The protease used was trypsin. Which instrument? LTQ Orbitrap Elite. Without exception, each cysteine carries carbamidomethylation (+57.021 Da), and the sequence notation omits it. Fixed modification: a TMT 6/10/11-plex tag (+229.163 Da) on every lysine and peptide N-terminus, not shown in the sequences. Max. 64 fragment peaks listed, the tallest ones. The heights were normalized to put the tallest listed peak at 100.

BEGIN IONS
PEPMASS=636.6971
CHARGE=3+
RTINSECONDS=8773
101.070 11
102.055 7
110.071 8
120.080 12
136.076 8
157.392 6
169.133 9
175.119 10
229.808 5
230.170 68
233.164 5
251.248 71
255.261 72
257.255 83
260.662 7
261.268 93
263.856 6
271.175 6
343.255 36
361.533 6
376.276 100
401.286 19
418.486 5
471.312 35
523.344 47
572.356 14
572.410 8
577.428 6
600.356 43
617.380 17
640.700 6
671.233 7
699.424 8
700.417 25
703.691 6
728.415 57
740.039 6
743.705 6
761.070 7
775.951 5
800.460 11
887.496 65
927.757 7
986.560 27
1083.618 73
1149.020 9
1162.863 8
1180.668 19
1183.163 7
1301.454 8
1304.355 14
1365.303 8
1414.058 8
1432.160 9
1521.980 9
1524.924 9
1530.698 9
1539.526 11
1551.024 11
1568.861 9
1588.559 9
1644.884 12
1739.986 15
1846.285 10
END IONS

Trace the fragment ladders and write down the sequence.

Precursor m/z = 636.6971, charge = 3+, neutral mass = 1907.069 Da.

Reading from the C-terminal end, the y series starts at water plus a proton (19.018):
y1 175.119: +156.101 = R
y3 401.286: +226.167 = a mass that would fit L/I + L/I
y? 800.460: +399.174 = a stretch of undetermined residues
y? 887.496: +87.036 = S
y? 986.560: +99.064 = V
y? 1083.618: +97.058 = P
y? 1180.668: +97.050 = P
MH+ - last y ion: 727.41 = a stretch of undetermined residues

b ladder (N-terminus first), start = proton (1.007):
b1 343.255: +342.248 = L/I with the terminal +229.16
b2 471.312: +128.057 = Q
b3 600.356: +129.044 = E
b4 728.415: +128.059 = Q

That gives LQEQPPVS{399.174}{226.167}R; these steps do not settle the rest. Any L could be I.

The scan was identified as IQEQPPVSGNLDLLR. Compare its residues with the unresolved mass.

Gap 399.174 -> GNLD (399.175)
Gap 226.167 -> LL (226.168)
Peptide mass: 1907.068 Da (calculated).

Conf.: 0.99
Fragment matches: imm(Q) 101.070; imm(E) 102.055; y1+ 175.119; whole tag 230.170; y2-NH3+ 271.175; b1+ 343.255; y3+ 401.286; b2+ 471.312; a3+ 572.356; b3+ 600.356; a4+ 700.417; b4+ 728.415; y7+ 800.460; y8+ 887.496; y9+ 986.560; y10+ 1083.618; y11+ 1180.668